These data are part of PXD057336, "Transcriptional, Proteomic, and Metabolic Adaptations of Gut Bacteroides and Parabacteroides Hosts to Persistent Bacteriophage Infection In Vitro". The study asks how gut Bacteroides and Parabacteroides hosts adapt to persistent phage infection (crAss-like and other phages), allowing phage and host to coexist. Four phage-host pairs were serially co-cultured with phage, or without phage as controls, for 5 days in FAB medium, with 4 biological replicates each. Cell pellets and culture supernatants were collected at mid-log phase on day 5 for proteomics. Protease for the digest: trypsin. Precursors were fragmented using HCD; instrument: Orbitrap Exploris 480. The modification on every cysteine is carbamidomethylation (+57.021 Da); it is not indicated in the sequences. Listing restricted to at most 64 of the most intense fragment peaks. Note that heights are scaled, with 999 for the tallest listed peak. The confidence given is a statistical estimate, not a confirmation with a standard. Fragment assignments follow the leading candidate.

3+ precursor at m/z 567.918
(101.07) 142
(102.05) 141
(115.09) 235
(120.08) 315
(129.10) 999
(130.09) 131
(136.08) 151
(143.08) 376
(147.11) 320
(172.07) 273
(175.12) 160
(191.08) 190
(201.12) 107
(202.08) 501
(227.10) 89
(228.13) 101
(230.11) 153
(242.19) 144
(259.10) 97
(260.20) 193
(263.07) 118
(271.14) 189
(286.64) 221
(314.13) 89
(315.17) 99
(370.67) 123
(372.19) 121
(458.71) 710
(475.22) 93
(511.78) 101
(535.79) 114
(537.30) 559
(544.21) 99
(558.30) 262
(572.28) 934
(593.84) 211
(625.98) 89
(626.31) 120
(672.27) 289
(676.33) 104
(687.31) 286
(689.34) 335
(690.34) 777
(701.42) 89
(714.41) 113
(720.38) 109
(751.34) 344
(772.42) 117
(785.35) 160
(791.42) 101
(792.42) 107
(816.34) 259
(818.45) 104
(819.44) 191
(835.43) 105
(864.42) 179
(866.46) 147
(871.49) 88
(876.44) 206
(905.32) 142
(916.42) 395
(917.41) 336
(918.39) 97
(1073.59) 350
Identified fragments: 101.07 immonium Q, 102.05 immonium E, 120.08 immonium F, 175.12 y1, 286.64 y5(2+), 475.22 y4, 544.21 b5, 572.28 y5, 672.27 b6, 687.31 y6, 785.35 b7, 816.34 y7, 917.41 y8
Matches:
1. GSHDFQLTEDPNGER (prob. 99%)
Elemental formula: C70H104N22O28 | Theoretical neutral mass: 1700.7390 Da | Share of listed intensity explained: 24% | Bonds covered: 8 of 14 | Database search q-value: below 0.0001 | Measured neutral mass: 1700.732 Da | Order not shown by the fragments: G1-F5, N12-E14